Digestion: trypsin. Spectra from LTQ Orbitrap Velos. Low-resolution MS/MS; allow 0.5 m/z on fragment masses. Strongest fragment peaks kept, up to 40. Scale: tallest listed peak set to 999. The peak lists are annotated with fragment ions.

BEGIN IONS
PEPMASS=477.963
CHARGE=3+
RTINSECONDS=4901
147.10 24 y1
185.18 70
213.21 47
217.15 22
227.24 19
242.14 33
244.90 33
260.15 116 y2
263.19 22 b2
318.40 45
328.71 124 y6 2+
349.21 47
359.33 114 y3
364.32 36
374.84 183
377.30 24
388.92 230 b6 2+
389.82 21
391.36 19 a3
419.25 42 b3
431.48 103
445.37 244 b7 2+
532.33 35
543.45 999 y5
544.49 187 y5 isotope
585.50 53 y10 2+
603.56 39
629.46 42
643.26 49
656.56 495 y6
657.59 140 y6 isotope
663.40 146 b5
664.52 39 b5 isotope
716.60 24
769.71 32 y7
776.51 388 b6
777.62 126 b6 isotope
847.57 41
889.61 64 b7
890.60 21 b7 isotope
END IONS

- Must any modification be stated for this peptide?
  None to report.

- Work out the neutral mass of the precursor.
  1430.867 Da, where the mass equals 3 times (m/z − 1.00728).

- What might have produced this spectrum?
  * FDRPFLIAIVLK, 99%

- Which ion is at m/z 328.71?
  mz=328.71; ion=y6 2+; description=the last 6 residues (IAIVLK), charge 2+

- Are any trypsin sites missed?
  Zero.

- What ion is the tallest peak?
  The peak at m/z 543.45 is the ion y5, which here means the last 5 residues (AIVLK), charge 1+.

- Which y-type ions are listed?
  y1, y2, y3, y5, y6, y7 and y10.